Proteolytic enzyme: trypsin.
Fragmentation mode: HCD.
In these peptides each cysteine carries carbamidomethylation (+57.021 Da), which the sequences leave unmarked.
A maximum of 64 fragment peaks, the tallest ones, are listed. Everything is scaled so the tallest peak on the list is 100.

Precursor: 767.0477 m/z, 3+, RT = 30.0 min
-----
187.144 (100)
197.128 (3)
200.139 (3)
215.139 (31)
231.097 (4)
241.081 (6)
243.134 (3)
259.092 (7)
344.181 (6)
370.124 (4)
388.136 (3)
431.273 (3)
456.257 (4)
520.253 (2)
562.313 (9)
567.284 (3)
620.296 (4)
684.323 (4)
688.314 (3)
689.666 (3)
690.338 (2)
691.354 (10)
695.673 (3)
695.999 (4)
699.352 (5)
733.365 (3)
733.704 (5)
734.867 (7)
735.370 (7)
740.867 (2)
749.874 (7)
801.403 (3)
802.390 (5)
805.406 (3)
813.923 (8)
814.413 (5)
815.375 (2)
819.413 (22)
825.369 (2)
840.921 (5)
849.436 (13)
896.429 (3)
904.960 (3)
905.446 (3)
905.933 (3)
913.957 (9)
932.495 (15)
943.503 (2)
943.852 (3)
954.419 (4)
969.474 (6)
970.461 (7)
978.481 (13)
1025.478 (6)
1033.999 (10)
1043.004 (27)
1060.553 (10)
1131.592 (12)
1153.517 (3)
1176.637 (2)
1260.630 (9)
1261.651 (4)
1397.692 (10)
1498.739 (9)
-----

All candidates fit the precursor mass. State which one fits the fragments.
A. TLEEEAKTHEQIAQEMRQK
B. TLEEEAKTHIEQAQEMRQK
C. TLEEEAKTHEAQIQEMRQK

C, that is, TLEEEAKTHEAQIQEMRQK. A count of matched b and y ions gives 20 for A, 19 for B and 24 for C.

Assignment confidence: almost certain, 99%
Ion assignments:
431.273,y3
562.313,y4
691.354,y5
819.413,y6
932.495,y7
1060.553,y8
1131.592,y9
1260.630,y10
1397.692,y11
699.352,y11++
1498.739,y12
749.874,y12++
813.923,y13++
849.436,y14++
913.957,y15++
978.481,y16++
1043.004,y17++
695.673,y17+++
733.365,y18+++
215.139,b2
344.181,b3
801.403,b7
520.253,b9++
620.296,b11++
684.323,b12++
740.867,b13++
802.390,y6-NH3
690.338,y11-H2O++
805.406,y13-NH3++
840.921,y14-NH3++
904.960,y15-H2O++
905.446,y15-NH3++
969.474,y16-H2O++
1033.999,y17-H2O++
197.128,b2-H2O
187.144,a2
200.139,internal AK
231.097,internal EE-CO
241.081,internal EE-H2O
243.134,internal LE
259.092,internal EE
370.124,internal EEE-H2O
388.136,internal EEE
733.704,y18+++ isotope